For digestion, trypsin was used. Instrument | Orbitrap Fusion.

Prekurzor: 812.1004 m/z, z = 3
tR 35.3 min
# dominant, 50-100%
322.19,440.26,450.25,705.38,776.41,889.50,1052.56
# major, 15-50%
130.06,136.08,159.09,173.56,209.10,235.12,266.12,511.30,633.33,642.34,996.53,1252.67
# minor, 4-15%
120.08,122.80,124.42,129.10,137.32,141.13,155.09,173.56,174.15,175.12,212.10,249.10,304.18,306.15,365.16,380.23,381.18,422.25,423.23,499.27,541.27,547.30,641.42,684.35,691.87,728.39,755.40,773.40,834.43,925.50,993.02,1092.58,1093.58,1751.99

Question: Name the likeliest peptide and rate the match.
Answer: {"LAHQPHALGAWTVYLAGHAPPAR": "confident, 99%"}

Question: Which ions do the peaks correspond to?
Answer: 175.12 (y1), 440.26 (y4), 511.30 (y5), 705.38 (y7), 776.41 (y8), 889.50 (y9), 1052.56 (y10), 1252.67 (y12), 993.02 (y19^2), 322.19 (b3), 450.25 (b4), 547.30 (b5), 684.35 (b6), 755.40 (b7), 925.50 (b9), 996.53 (b10), 642.34 (b12^2), 691.87 (b13^2), 773.40 (b14^2), 422.25 (y4-H2O), 423.23 (y4-NH3), 304.18 (b3-H2O), 633.33 (b12-H2O^2), 209.10 (internal AH), 235.12 (internal PH), 266.12 (internal HQ), 306.15 (internal PHA), 136.08 (imm(Y)), 159.09 (imm(W))

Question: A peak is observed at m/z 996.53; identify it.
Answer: m/z 996.53 is labelled b10, which refers to the first 10 residues (LAHQPHALGA), charge 1+.

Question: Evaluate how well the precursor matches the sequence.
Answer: The error is -1.0 ppm, given a calculated m/z of 812.1012.

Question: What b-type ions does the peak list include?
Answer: b3, b4, b5, b6, b7, b9, b10, b12, b13 and b14.